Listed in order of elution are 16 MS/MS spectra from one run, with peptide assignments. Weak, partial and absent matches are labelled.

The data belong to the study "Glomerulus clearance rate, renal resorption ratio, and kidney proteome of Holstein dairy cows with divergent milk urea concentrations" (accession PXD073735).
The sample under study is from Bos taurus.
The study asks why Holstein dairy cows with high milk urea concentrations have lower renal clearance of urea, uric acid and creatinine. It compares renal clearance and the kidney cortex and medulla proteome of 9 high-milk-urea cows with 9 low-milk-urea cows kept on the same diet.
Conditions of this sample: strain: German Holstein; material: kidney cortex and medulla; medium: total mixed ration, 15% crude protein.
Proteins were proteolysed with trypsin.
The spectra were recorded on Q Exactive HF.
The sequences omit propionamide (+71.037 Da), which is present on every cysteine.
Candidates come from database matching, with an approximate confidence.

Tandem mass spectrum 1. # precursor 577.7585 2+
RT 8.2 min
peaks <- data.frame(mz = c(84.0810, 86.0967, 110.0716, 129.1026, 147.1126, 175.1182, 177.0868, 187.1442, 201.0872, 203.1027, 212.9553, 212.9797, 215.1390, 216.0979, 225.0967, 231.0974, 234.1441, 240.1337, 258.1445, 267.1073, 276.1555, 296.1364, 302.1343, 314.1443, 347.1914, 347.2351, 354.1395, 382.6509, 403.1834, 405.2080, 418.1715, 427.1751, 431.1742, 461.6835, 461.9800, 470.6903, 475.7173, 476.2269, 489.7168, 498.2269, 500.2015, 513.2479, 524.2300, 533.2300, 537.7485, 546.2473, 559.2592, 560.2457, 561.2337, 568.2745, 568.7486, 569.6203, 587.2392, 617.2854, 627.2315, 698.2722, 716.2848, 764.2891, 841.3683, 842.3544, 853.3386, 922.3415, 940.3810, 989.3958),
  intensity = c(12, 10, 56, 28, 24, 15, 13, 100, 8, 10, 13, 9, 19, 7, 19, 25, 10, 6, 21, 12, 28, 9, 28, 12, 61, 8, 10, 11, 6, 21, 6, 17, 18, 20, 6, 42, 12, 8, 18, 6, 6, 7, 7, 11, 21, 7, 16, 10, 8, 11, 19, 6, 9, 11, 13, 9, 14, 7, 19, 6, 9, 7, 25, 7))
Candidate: TISHESGEHSA
Reliability: firm
Protein: Endomucin (EMCN, Q0VCS5)
Observed mass: 1153.502 Da
Interpreted peaks: imm L/I (86.0967); imm H (110.0716); y2 (177.0868); a2 (187.1442); b2 (215.1390); internal SH (225.0967); internal HE (267.1073); y3-H2O (296.1364); y3 (314.1443); internal SHE (354.1395); y8-H2O^2+ (418.1715); y8^2+ (427.1751); y9-H2O^2+ (461.6835); y9^2+ (470.6903); b9^2+ (489.7168); y5 (500.2015); b10-H2O^2+ (524.2300); b10^2+ (533.2300); b5 (568.2745); precursor-H2O^2+ (568.7486); y6 (587.2392); y7-H2O (698.2722); y7 (716.2848); b8 (841.3683); y8 (853.3386); y9 (940.3810)

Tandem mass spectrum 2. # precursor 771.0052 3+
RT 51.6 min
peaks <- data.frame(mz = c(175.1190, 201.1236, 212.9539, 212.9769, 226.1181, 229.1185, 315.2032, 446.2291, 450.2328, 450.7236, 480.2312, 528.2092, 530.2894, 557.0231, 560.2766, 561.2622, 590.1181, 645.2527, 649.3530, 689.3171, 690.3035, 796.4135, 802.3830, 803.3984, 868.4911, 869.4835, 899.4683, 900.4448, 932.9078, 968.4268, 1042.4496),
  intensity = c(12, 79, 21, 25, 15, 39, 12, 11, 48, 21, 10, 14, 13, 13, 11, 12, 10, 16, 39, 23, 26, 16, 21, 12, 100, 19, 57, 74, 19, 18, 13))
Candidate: DIFAM(ox)DDKSENEPIEN(deam)EAAR
Reliability: fair
Observed mass: 2309.994 Da
Interpreted peaks: y1 (175.1190); a2 (201.1236); b2 (229.1185); y4 (446.2291); y8^2+ (450.7236); y5 (561.2622); y6 (690.3035); y7 (803.3984); y8 (900.4448); y16^2+ (932.9078); y17^2+ (968.4268)

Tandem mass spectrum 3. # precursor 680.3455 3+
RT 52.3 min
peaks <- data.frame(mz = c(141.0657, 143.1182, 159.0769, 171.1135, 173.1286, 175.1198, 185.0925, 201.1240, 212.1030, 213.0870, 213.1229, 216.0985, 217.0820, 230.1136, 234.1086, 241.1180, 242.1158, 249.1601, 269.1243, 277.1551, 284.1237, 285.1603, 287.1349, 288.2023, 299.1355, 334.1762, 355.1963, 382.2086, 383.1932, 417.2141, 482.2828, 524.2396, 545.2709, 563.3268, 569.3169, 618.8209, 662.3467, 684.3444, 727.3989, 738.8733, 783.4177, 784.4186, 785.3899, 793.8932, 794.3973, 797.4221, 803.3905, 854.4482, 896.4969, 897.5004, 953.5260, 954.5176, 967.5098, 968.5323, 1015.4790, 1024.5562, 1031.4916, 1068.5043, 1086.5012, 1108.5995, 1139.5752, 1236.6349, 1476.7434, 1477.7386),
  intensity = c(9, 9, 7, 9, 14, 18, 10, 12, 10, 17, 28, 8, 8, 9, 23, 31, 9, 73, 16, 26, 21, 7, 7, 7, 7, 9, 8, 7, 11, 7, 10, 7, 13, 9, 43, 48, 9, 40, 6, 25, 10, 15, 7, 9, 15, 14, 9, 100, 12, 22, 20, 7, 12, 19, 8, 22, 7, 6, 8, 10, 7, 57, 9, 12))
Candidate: YLGTQPE(me)PDAVGLDSGHIR
Reliability: good
Protein: Thiosulfate sulfurtransferase (TST, P00586)
Observed mass: 2038.015 Da
Interpreted peaks: internal GT-H2O (141.0657); internal LG-CO (143.1182); internal GT (159.0769); internal LG (171.1135); y1 (175.1198); internal PD-CO (185.0925); internal TQ-H2O (212.1030); internal PD (213.0870); internal PE(me)-CO (213.1229); internal TQ (230.1136); internal PE(me) (241.1180); a2 (249.1601); internal GTQ-H2O (269.1243); b2 (277.1551); internal PDA (284.1237); y5^2+ (285.1603); internal GTQ (287.1349); y2 (288.2023); b3 (334.1762); internal PDAV (383.1932); b4-H2O (417.2141); y4 (482.2828); b5-H2O (545.2709); y5 (569.3169); y12^2+ (618.8209); y6 (684.3444); y14^2+ (738.8733); b7-H2O (785.3899); y15-H2O^2+ (793.8932); y15-NH3^2+ (794.3973); y7 (797.4221); b7 (803.3905); y8 (854.4482); y9 (953.5260); b9 (1015.4790); y10 (1024.5562); b10-H2O (1068.5043); b10 (1086.5012); y11 (1139.5752); y12 (1236.6349); y14 (1476.7434); y14 isotope (1477.7386)

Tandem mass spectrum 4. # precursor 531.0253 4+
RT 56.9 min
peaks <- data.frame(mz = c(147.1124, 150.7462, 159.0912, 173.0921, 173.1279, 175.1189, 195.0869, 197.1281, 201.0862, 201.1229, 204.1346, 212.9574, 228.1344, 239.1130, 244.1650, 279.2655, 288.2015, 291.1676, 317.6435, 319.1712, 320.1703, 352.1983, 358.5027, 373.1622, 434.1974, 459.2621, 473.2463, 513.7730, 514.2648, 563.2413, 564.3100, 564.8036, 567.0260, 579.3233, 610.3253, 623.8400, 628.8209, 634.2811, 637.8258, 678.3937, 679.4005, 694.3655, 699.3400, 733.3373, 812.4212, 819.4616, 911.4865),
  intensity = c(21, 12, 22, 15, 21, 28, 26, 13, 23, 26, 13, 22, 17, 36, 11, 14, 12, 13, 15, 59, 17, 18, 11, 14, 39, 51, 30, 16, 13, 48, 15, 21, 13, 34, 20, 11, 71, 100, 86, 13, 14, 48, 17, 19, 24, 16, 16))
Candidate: ERPNLPHTVTELVAEDGSR isolated at M+1
Reliability: firm
Protein: TraB domain-containing protein (TRABD, Q58DF3)
Observed mass: 2120.072 Da (M+1 peak)
Interpreted peaks: internal AE-CO (173.0921); internal TV-CO (173.1279); y1 (175.1189); internal AE (201.0862); internal TV (201.1229); internal NL (228.1344); internal HT (239.1130); y6^2+ (317.6435); y3 (319.1712); y4 (434.1974); b8^2+ (473.2463); b9-H2O^2+ (513.7730); b9-NH3^2+ (514.2648); y5 (563.2413); b10-H2O^2+ (564.3100); b5 (610.3253); b11-H2O^2+ (628.8209); y6 (634.2811); b11^2+ (637.8258); b12^2+ (694.3655); y7 (733.3373); y15^2+ (812.4212)

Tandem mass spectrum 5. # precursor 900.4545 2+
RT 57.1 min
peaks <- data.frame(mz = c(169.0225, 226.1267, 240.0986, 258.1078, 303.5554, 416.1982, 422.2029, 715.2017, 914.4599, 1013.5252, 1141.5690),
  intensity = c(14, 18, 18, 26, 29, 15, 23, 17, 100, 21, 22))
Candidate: EQICLQVPVNENDVK isolated at M+1
Reliability: good
Protein: 5-formyltetrahydrofolate cyclo-ligase (MTHFS, Q1RMT3)
Observed mass: 1798.894 Da (M+1 peak)
Interpreted peaks: b2-H2O (240.0986); b2 (258.1078); internal QIC (416.1982); y8 (914.4599); y9 (1013.5252); y10 (1141.5690)

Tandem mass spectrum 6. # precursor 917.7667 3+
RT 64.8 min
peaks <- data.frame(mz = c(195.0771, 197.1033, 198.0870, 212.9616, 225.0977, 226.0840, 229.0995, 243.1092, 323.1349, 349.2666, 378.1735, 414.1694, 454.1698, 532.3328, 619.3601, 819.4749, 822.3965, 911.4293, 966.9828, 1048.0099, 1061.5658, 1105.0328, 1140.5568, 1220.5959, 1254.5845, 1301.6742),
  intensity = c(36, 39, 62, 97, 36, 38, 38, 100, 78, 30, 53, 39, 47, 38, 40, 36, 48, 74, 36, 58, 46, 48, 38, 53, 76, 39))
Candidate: QNPMANYTSVAN(deam)EHMNQSISPFIR isolated at M+1
Reliability: speculative
Also possible: QNPMAN(deam)YTSVANEHMNQSISPFIR isolated at M+1 (speculative); QNPMANYTSVANEHMNQSISPFIR isolated at M+2 (speculative)
Protein: Sulfotransferase (LOC100300896, A0AAA9RW31)
Observed mass: 2750.278 Da (M+1 peak)
Interpreted peaks under the best match: b2-H2O (225.0977); b2-NH3 (226.0840); b2 (243.1092); b3-NH3 (323.1349); b4-NH3 (454.1698); y4 (532.3328); y5 (619.3601); y7 (819.4749); precursor-H2O^3+ (911.4293); y18^2+ (1048.0099); y9 (1061.5658); y19^2+ (1105.0328); y20^2+ (1140.5568); y22^2+ (1254.5845)

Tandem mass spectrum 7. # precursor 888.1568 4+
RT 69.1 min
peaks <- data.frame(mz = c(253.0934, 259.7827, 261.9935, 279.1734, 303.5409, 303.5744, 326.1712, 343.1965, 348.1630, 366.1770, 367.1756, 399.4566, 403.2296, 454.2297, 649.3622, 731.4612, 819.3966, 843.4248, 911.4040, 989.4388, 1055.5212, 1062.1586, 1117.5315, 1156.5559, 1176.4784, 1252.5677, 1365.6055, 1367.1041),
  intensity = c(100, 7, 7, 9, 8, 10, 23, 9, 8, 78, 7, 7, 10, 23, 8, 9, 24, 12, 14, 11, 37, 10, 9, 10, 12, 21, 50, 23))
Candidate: DHLPDLQPEPAVMEHCMYTNTPDGHFVLDR isolated at M+1
Reliability: good
Protein: Peroxisomal sarcosine oxidase (PIPOX, Q29RU9)
Observed mass: 3548.598 Da (M+1 peak)
Interpreted peaks: b2 (253.0934); internal LPD (326.1712); b3-H2O (348.1630); b3 (366.1770); y3 (403.2296); internal PDLQ (454.2297); y5 (649.3622); b7 (819.3966); y15-H2O^2+ (911.4040); y9 (1055.5212); y10 (1156.5559); y21^2+ (1252.5677); y23^2+ (1365.6055)

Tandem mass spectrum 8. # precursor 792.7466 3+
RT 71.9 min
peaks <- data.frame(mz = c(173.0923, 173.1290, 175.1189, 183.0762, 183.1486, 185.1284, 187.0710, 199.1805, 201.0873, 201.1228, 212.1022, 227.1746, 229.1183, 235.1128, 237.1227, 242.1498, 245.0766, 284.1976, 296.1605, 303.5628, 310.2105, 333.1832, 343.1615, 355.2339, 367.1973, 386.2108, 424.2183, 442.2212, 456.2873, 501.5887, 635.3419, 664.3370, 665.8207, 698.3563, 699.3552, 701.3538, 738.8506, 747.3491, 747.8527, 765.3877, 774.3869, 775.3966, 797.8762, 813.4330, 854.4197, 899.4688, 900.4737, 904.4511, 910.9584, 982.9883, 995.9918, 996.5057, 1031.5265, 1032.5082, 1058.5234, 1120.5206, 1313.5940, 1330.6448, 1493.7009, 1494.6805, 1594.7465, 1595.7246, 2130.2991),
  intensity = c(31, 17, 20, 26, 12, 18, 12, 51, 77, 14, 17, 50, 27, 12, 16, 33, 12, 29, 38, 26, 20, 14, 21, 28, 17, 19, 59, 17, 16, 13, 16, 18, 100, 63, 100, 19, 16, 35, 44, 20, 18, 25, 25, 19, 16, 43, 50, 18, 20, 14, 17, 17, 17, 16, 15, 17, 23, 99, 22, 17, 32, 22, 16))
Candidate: EALAGLLITYPNSQEAENWKK isolated at M+1
Reliability: firm
Protein: Microtubule actin crosslinking factor 1 (MACF1, A0AAA9T0L5)
Observed mass: 2375.218 Da (M+1 peak)
Interpreted peaks: a2 (173.0923); b2-H2O (183.0762); internal AL (185.1284); internal LL-CO (199.1805); b2 (201.0873); internal PN (212.1022); internal LL (227.1746); internal LAG (242.1498); internal GLL (284.1976); b3-H2O (296.1605); internal LAGL (355.2339); b4-H2O (367.1973); b5-H2O (424.2183); y11^2+ (665.8207); y12^2+ (747.3491); y12^2+ isotope (747.8527); y13^2+ (797.8762); y14^2+ (854.4197); y7 (904.4511); y15^2+ (910.9584); y18^2+ (1031.5265); y8 (1032.5082); y11-NH3 (1313.5940); y11 (1330.6448); y12 (1493.7009); y13 (1594.7465)

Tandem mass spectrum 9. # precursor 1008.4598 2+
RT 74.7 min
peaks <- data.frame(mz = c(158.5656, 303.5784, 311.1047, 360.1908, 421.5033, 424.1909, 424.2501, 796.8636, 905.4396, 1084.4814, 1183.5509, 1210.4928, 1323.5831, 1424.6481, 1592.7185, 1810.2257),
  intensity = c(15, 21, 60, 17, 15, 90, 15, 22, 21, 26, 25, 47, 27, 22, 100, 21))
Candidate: M(ox)YLPATIGDYTDFYSSR
Reliability: good
Protein: Fumarylacetoacetase (FAH, A5PKH3)
Observed mass: 2014.905 Da
Interpreted peaks: b2 (311.1047); b3-CH4SO (360.1908); b3 (424.1909); y14^2+ (796.8636); y10 (1210.4928); y11 (1323.5831); y12 (1424.6481); y14 (1592.7185)

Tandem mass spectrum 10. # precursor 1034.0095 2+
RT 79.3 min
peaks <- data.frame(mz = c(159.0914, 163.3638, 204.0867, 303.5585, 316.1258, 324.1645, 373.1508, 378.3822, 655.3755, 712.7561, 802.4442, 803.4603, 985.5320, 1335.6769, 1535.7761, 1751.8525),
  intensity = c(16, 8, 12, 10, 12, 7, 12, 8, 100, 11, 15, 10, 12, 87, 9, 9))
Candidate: WEGSASIPWSYFPPNVTK isolated at M+1
Reliability: good
Protein: Chromosome 17 C4orf33 homolog (C17H4orf33, A0AAA9TF59)
Observed mass: 2066.004 Da (M+1 peak)
Interpreted peaks: imm W (159.0914); b2 (316.1258); b3 (373.1508); y6 (655.3755); y7 (802.4442); y11 (1335.6769); y13 (1535.7761)

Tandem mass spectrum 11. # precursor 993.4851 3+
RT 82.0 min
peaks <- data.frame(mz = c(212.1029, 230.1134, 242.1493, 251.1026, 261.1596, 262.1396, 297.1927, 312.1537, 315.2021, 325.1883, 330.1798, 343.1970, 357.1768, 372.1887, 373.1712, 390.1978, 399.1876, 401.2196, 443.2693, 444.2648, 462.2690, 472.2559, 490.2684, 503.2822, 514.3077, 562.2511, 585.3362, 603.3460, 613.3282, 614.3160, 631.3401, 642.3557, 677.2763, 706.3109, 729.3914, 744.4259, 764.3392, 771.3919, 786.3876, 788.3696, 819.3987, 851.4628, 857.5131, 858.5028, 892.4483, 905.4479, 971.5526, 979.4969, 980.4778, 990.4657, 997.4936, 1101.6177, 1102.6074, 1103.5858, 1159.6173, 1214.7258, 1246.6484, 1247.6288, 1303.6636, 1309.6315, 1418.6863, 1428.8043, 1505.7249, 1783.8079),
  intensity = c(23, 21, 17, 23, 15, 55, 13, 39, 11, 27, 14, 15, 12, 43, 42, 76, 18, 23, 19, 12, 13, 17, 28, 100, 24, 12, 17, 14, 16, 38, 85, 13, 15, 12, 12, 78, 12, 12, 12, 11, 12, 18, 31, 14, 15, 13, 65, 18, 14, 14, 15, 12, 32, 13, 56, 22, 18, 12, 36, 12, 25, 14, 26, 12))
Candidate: not identified
Observed mass: 2977.433 Da

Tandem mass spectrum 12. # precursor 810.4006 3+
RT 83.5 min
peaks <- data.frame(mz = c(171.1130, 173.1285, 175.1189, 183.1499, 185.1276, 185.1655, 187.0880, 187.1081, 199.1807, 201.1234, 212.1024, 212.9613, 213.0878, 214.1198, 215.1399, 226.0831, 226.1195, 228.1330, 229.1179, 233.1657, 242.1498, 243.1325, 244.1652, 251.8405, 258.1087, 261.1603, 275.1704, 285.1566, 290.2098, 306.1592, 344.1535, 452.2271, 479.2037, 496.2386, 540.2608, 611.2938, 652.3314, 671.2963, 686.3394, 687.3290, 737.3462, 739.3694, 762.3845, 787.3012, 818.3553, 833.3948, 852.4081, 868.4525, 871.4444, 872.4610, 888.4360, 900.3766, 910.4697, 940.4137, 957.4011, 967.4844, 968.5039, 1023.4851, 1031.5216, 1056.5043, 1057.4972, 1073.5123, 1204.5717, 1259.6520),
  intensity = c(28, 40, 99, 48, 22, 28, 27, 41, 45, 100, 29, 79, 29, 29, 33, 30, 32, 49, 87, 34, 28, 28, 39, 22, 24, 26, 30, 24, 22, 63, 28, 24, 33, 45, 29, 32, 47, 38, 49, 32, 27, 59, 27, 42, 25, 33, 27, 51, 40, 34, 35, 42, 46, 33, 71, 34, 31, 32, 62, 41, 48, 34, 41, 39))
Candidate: DHQEYNIGVLDIYGFEIFQK isolated at M+1
Reliability: good
Protein: Myosin IE (MYO1E, A0AAA9S635)
Observed mass: 2428.180 Da (M+1 peak)
Interpreted peaks: y2 (275.1704); b8^2+ (479.2037); b6 (787.3012); y7 (868.4525); b7 (900.3766); b8 (957.4011); y8 (1031.5216); y10 (1259.6520)

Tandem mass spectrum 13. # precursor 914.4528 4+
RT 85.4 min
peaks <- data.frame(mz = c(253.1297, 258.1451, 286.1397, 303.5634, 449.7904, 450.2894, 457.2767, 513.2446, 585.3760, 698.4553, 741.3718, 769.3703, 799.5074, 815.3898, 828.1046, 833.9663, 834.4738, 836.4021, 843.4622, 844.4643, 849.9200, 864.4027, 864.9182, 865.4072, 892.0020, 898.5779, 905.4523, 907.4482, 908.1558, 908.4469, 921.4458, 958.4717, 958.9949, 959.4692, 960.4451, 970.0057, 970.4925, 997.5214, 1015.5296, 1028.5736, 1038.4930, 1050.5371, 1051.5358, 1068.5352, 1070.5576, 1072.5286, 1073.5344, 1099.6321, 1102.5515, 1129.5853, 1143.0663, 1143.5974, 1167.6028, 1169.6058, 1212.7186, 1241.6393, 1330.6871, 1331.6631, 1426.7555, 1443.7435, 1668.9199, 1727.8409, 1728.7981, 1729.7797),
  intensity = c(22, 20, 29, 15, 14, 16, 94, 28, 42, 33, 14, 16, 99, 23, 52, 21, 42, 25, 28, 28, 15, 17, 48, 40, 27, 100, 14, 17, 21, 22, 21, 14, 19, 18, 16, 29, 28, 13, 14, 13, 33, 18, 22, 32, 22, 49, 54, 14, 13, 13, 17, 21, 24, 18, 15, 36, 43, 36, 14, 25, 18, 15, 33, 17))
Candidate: DGIFSESSFNSPQGVAIMNNIIYVADTENHLIR isolated at M+3
Reliability: fair
Also possible: DGIFSESSFNSPQ(deam)GVAIMNNIIYVADTENHLIR isolated at M+2 (speculative)
Protein: NHL repeat-containing protein 2 (NHLRC2, A4IF69)
Observed mass: 3653.782 Da (M+3 peak)
Interpreted peaks under the best match: a3 (258.1451); b3 (286.1397); y16^2+ (958.4717); y8 (997.5214); y18^2+ (1050.5371); y9-NH3 (1051.5358); y9 (1068.5352); y10 (1167.6028); y11 (1330.6871); y12-NH3 (1426.7555); y12 (1443.7435)

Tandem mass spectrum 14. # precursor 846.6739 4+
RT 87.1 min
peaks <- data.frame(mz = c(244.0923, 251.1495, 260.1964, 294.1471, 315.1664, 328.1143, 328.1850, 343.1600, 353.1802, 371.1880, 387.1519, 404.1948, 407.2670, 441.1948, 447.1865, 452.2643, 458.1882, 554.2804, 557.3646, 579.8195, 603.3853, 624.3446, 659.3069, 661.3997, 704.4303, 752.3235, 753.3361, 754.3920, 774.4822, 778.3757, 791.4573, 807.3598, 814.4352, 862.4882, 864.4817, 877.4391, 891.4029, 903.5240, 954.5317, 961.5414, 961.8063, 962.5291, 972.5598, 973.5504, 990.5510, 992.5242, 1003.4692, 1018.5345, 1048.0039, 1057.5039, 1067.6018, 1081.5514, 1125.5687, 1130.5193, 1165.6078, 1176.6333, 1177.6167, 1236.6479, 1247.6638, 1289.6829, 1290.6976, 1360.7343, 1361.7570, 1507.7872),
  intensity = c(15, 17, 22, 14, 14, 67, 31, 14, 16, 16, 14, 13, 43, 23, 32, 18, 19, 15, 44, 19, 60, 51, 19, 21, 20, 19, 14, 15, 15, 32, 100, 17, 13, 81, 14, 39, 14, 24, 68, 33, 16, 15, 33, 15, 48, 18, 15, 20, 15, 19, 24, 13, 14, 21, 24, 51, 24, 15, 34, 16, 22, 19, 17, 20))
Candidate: TLSSISTSTDAASVVHSTDLVVEAIVENLQM(ox)K and a sodium ion in place of a proton (+21.982 Da), position not fixed by the fragments
Reliability: tentative
Observed mass: 3382.666 Da
Interpreted peaks: y2 (294.1471); b4-H2O (371.1880); y3-H2O (404.1948); y6 (778.3757); y7 (877.4391); b21^2+ (1048.0039); y19^2+ (1081.5514); y11 (1289.6829)

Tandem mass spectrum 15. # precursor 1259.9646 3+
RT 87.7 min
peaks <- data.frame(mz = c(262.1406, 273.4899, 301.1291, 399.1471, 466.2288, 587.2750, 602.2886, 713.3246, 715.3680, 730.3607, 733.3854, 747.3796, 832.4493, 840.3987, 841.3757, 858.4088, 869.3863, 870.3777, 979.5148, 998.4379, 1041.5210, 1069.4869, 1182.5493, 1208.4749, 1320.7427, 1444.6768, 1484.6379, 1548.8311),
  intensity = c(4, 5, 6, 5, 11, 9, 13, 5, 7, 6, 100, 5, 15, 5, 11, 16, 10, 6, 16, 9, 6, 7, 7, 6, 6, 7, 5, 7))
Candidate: TSWNIQQPGEDEVLEEALSTGGLDLIFVPGLGFDK isolated at M+3
Reliability: good
Protein: 5-formyltetrahydrofolate cyclo-ligase (MTHFS, Q1RMT3)
Observed mass: 3776.872 Da (M+3 peak)
Interpreted peaks: y2 (262.1406); internal WN (301.1291); internal PGED (399.1471); y4 (466.2288); b5 (602.2886); b6-NH3 (713.3246); y7-H2O (715.3680); b6 (730.3607); y7 (733.3854); y8 (832.4493); b7-H2O (840.3987); b7-NH3 (841.3757); b7 (858.4088); y9 (979.5148); y12 (1320.7427); b13 (1484.6379)

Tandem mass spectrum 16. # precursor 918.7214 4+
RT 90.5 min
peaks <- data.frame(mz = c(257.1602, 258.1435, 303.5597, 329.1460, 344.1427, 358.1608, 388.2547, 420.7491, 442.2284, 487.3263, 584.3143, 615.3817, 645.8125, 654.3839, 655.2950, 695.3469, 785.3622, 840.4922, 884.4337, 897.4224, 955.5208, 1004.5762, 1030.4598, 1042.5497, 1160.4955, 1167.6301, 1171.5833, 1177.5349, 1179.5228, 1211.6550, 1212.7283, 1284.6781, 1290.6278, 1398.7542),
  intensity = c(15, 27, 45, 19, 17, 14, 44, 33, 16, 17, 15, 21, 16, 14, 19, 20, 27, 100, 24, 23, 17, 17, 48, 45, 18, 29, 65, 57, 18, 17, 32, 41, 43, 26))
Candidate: WLLENMDGAFLVVDEIVDGGVILESDPQQVIQK isolated at M+2
Reliability: good
Protein: Coatomer subunit zeta (COPZ2, A0AAA9TP39)
Observed mass: 3670.856 Da (M+2 peak)
Interpreted peaks: y2-H2O (257.1602); y2-NH3 (258.1435); internal VDGG (329.1460); internal VDE (344.1427); internal DEI (358.1608); y3 (388.2547); y7^2+ (420.7491); y4 (487.3263); y5 (615.3817); y7 (840.4922); y8 (955.5208); b9 (1030.4598); y9 (1042.5497); b10-NH3 (1160.4955); y10 (1171.5833); b10 (1177.5349); y11 (1284.6781); b11 (1290.6278)